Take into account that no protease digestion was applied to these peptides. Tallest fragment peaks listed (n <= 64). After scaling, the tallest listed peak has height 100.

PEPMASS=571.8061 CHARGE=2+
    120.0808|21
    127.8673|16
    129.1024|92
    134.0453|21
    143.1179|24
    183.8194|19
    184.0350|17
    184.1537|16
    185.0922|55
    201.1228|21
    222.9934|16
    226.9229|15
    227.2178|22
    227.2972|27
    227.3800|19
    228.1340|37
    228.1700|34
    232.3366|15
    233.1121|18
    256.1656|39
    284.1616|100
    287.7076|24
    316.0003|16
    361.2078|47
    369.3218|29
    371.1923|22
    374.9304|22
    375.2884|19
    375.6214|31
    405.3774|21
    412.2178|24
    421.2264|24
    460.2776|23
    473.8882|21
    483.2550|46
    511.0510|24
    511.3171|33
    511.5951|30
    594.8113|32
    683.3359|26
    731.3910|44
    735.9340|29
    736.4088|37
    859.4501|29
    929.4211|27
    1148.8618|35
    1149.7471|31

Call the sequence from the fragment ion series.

The precursor at m/z 571.8061 with charge 2+ has a neutral mass of 1141.598 Da.

The y ions, taken from the C-terminus, build up from water plus a proton (19.018):
y1 134.0453: +115.0275 = D
y2 233.1121: +99.0668 = V
y3 361.2078: +128.0957 = K
y4 460.2776: +99.0698 = V
y(n) 731.3910: +271.1134 = tentatively D + R, order unknown
y(n) 859.4501: +128.0591 = Q
MH+ exceeds the last y ion by 283.15, corresponding to a gap of unknown composition

Start at 1.007 (a proton) and follow the b series from the N-terminus:
b2 185.0922: +184.0849 = tentatively P + S, order unknown
b3 284.1616: +99.0694 = V
b4 412.2178: +128.0562 = Q
b5 483.2550: +71.0372 = A
b7 683.3359: +200.0809 = tentatively A + E, or C + P, order unknown

Partial sequence: <gap 184.0849>VQA<gap 200.0809>VKVD.

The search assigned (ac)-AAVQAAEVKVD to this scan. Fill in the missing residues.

(ac)-AA weighs 184.085, for the gap of 184.0849.
AE weighs 200.080, for the gap of 200.0809.
Calculated mass 1141.598 Da; observed 1141.598 Da.

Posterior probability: 0.99
Peak identities: y1 (134.0453); b2 (185.0922); y2 (233.1121); a3 (256.1656); b3 (284.1616); y3 (361.2078); internal-AAEV (371.1923); b4 (412.2178); y8-18^2 (421.2264); y4 (460.2776); b5 (483.2550); b7 (683.3359); y7 (731.3910); y8 (859.4501)